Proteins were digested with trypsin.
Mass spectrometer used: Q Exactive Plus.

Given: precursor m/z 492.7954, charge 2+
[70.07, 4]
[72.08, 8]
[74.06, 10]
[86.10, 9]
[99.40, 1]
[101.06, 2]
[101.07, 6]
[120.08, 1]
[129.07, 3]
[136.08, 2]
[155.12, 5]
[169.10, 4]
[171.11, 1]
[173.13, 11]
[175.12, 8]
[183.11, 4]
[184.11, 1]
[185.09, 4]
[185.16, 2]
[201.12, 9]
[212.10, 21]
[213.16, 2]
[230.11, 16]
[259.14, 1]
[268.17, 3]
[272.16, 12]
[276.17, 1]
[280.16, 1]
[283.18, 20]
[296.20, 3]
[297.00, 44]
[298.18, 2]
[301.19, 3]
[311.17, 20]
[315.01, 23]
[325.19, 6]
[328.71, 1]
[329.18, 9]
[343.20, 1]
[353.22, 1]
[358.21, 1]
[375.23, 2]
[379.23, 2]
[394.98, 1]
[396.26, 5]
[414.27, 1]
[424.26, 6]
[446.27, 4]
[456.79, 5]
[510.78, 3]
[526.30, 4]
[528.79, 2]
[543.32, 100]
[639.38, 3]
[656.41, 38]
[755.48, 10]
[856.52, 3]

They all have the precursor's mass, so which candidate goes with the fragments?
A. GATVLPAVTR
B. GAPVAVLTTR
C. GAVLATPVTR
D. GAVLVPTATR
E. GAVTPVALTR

Best fit: A
Matched ions (b and y): 13 for A, 5 for B, 6 for C, 5 for D and 8 for E.

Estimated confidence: almost certain
Matched peaks: 70.07 imm. P, 72.08 imm. V, 74.06 imm. T, 86.10 imm. L/I, 101.07 a2, 129.07 b2, 169.10 int PA, 171.11 int AV, 173.13 int TV-CO, 175.12 y1, 183.11 int TV-H2O, 185.16 int VL-CO, 201.12 int TV, 212.10 b3-H2O, 213.16 int VL, 230.11 b3, 259.14 y2-NH3, 268.17 int PAV, 272.16 y5(2+), 276.17 y2, 301.19 a4, 311.17 b4-H2O, 328.71 y6(2+), 329.18 b4, 358.21 y3-NH3, 375.23 y3, 424.26 b5-H2O, 446.27 y4, 526.30 y5-NH3, 543.32 y5, 639.38 y6-NH3, 656.41 y6, 755.48 y7, 856.52 y8